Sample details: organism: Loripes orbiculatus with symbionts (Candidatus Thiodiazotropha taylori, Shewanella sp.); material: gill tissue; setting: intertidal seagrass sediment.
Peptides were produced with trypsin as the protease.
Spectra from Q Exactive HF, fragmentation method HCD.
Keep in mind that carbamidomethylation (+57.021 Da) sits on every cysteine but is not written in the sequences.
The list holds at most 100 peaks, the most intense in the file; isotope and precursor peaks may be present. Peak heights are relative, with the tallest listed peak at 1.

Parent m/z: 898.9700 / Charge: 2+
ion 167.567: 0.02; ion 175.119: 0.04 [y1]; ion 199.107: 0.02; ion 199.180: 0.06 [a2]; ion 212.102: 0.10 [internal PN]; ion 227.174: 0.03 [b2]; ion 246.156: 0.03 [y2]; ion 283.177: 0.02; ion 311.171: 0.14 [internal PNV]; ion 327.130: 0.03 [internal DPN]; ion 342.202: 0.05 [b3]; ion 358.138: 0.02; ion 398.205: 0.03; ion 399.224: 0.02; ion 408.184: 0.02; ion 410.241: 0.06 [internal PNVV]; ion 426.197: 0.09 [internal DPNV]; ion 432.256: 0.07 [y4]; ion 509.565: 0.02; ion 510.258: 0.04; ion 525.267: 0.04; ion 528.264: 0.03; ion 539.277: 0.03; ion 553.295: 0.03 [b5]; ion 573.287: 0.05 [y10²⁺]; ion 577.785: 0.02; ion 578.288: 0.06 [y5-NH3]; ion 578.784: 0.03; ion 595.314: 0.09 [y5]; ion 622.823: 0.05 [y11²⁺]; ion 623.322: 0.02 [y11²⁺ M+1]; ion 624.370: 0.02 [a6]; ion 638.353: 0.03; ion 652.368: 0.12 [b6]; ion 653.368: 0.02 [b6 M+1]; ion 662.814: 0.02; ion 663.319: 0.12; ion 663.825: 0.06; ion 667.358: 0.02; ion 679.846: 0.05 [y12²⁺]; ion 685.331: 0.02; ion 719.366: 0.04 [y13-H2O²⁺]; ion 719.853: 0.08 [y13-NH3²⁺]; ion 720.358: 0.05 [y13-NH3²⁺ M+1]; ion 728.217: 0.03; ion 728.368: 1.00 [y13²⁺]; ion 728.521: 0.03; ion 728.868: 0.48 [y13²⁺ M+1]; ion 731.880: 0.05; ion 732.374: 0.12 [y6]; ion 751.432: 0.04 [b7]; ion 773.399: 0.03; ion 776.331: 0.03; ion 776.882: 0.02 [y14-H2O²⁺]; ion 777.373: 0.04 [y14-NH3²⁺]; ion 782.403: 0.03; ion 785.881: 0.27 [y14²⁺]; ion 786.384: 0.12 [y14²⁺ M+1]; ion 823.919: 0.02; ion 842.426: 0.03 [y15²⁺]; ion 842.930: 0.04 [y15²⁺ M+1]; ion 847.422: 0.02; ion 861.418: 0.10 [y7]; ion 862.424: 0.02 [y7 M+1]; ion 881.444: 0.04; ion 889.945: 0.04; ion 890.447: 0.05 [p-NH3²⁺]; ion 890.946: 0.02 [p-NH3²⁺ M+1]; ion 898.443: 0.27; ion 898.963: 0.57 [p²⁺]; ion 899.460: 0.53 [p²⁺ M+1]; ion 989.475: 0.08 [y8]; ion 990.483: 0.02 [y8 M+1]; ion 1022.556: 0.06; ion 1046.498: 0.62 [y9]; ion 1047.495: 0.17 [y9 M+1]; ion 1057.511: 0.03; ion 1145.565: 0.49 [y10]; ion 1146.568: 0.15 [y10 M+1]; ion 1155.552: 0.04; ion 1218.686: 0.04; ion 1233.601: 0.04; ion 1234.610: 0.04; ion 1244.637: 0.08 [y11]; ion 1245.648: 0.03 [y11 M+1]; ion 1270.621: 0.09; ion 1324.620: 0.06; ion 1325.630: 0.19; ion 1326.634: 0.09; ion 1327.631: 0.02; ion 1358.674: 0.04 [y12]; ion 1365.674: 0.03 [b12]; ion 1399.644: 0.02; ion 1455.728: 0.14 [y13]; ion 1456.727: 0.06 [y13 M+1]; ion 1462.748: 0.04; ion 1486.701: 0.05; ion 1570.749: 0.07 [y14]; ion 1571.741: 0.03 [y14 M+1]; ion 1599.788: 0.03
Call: ILDPNVVGQEHYSVAR - confident
Modifications: none
Formula: C79H125N23O25
Monoisotopic mass: 1795.9217 Da
Explained intensity: 77%
Bonds covered: 14 of 15
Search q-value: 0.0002
Measured neutral mass: 1795.925 Da
Order not fixed by the main ion series: S13-V14